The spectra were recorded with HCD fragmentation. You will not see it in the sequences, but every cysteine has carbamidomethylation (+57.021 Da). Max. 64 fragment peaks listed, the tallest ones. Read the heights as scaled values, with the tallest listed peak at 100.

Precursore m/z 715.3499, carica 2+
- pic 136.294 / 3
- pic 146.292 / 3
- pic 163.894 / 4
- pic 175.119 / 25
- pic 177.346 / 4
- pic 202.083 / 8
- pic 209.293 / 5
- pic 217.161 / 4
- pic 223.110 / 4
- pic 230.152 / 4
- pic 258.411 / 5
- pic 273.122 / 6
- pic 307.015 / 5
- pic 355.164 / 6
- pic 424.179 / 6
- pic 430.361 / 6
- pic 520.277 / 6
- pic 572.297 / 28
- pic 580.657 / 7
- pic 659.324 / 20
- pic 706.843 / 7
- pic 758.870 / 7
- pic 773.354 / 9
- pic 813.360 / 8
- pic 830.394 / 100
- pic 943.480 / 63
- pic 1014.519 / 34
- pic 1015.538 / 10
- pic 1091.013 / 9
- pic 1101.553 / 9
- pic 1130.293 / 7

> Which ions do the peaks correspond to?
[(175.119, "y1"), (202.083, "internal NS"), (273.122, "internal NSA"), (572.297, "y4"), (659.324, "y5"), (706.843, "p-NH3++"), (813.360, "y7-NH3"), (830.394, "y7"), (943.480, "y8"), (1014.519, "y9"), (1101.553, "y10")]

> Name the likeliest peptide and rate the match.
* VDNSALGNSPYHR - 0.99